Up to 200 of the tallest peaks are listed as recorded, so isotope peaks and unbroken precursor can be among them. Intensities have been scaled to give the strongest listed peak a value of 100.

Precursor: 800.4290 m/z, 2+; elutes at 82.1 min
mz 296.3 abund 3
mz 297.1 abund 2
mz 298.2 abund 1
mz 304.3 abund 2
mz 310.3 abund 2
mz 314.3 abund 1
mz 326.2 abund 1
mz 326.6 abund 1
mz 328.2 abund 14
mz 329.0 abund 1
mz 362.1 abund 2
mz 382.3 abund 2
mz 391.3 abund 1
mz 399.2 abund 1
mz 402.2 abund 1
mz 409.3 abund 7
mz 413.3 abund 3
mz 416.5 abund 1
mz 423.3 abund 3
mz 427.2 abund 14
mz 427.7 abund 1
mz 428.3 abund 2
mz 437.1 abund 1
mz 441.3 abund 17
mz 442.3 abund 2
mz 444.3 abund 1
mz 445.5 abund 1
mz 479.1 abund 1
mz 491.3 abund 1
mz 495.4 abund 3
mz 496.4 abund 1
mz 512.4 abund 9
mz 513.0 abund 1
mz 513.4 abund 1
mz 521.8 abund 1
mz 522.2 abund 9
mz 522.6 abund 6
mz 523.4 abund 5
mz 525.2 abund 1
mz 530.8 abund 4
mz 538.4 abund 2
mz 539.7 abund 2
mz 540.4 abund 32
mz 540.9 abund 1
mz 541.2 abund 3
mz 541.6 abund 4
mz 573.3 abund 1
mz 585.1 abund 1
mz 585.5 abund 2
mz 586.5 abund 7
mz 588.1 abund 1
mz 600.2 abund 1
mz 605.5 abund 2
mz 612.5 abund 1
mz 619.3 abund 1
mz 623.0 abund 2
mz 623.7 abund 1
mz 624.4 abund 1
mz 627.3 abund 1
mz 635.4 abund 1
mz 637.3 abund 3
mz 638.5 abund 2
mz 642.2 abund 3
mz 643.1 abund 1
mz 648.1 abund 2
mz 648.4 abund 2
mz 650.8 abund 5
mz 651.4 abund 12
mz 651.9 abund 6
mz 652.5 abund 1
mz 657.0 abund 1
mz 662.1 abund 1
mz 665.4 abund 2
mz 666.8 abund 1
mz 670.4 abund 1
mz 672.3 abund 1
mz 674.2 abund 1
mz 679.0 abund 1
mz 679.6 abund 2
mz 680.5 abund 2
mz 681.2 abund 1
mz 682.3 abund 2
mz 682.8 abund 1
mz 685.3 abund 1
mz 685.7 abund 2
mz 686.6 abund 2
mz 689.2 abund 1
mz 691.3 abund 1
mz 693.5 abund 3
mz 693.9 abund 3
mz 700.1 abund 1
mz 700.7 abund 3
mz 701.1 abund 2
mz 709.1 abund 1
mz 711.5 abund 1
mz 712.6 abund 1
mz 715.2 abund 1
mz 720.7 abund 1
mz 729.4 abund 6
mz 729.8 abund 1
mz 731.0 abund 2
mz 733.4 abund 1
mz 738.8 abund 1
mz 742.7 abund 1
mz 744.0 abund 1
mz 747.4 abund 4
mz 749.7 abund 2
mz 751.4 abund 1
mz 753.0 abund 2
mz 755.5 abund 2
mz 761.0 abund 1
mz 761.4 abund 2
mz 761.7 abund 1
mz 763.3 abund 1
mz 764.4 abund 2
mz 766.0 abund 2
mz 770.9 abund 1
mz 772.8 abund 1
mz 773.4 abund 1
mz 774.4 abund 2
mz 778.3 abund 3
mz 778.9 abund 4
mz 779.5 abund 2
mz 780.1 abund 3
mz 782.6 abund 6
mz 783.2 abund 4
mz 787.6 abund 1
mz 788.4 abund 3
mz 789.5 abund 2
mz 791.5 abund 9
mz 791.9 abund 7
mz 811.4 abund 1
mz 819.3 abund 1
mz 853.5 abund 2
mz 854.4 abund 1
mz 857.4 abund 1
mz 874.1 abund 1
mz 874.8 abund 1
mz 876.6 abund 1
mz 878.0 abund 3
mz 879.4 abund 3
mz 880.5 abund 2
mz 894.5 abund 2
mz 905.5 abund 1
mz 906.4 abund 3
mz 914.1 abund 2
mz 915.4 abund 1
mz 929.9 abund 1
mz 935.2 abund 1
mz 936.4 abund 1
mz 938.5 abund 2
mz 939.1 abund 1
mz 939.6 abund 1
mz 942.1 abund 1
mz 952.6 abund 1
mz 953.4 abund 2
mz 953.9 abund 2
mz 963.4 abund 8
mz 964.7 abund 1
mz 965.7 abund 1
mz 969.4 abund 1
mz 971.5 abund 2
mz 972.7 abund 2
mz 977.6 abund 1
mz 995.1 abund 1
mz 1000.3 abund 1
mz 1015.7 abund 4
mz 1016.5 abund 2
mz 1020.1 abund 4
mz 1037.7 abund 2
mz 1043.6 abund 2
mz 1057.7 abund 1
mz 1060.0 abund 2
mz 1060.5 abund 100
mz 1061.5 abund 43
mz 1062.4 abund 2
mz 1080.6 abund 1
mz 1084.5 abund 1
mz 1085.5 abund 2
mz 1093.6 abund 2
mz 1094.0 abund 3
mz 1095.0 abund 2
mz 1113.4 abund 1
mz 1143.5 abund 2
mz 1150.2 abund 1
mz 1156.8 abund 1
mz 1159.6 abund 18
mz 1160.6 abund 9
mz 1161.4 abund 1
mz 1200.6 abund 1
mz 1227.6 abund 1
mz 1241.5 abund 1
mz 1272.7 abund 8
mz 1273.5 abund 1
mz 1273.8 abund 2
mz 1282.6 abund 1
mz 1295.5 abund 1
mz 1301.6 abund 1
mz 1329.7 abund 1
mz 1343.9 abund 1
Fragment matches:
747.4	y6
963.4	y8 +SE
1060.5	y9 +P
530.8	y9(2+)
1159.6	y10 +V
1272.7	y11 +I
693.5	y12(2+) +I
328.2	b3 +TLI
441.3	b4 +I
540.4	b5 +V
729.4	y6-H2O
310.3	b3-H2O
423.3	b4-H2O
413.3	a4
512.4	a5
791.5	precursor-H2O(2+)
442.3	b4 iso1
1061.5	y9 iso1
1160.6	y10 iso1
Call: TLIIVPSEVQESER
Assignment confidence: near certain, 99%
Runners-up: none close
Mods: none | Formula: C69H118N18O25 | Monoisotopic mass: 1598.8516 Da | Error: -5.1 ppm | Cleavages seen: 6 of 13

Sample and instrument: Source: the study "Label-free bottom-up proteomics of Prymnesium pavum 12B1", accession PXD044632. The sample was obtained from Prymnesium parvum. The sample: strain: 12B1; material: lyophilized cell pellet; extract: tryptic peptides (urea/SDS lysate). Proteins were digested with trypsin. MS instrument: Orbitrap Fusion | fragmentation: CID. MS2 resolution: low (0.5 m/z tolerance).